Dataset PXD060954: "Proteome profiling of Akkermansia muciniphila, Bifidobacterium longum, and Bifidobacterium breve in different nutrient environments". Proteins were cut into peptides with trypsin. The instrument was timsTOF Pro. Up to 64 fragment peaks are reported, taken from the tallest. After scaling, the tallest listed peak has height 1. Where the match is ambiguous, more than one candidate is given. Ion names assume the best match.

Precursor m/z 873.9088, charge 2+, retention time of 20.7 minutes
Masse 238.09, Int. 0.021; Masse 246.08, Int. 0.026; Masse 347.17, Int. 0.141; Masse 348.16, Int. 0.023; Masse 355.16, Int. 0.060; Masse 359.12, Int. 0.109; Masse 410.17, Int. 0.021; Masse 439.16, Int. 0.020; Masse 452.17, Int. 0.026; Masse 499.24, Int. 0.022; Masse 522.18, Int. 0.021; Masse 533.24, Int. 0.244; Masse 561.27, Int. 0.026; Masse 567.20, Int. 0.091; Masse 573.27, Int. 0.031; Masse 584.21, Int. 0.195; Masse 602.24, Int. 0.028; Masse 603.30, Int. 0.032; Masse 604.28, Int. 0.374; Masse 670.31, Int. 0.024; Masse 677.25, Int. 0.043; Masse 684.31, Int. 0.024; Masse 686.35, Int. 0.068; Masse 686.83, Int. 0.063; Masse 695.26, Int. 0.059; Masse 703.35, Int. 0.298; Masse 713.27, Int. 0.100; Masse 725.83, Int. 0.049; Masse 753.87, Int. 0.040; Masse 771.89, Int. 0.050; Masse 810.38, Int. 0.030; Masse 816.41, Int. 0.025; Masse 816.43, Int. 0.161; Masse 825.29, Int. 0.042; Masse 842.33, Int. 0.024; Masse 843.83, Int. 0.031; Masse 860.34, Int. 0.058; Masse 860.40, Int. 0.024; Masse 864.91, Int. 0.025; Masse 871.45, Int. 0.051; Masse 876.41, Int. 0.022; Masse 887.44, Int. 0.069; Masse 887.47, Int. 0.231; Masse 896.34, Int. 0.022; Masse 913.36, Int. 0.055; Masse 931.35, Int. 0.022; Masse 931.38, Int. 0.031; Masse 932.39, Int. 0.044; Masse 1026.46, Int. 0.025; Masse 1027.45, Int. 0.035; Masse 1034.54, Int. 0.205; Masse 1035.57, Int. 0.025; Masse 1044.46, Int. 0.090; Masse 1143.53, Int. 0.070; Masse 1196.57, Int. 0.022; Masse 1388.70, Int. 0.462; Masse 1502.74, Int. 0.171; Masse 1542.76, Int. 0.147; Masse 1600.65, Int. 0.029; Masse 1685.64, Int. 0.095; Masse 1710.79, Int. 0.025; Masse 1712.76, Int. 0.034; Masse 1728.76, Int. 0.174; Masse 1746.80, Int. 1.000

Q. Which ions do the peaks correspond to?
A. {"347.17": "y3", "533.24": "y4", "604.28": "y5", "703.35": "y6", "816.43": "y7", "887.47": "y8", "1034.54": "y9", "1388.70": "y12", "1502.74": "y13", "359.12": "b3", "713.27": "b6", "860.34": "b7", "931.38": "b8", "1044.46": "b9", "1143.53": "b10", "686.35": "y12-NH3++", "567.20": "b5-H2O", "695.26": "b6-H2O", "842.33": "b7-H2O", "913.36": "b8-H2O", "1026.46": "b9-H2O", "1196.57": "b11-H2O", "864.91": "prec-H2O++", "1746.80": "prec", "355.16": "int(PEQ)"}

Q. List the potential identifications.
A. EDNPEQFAIVAWN(deam)GR
Match confidence: 95%
Also possible: none

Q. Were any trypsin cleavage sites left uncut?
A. Missed sites: 0.

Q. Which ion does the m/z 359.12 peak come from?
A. m/z 359.12 = b3; the first 3 residues (EDN), charge 1+.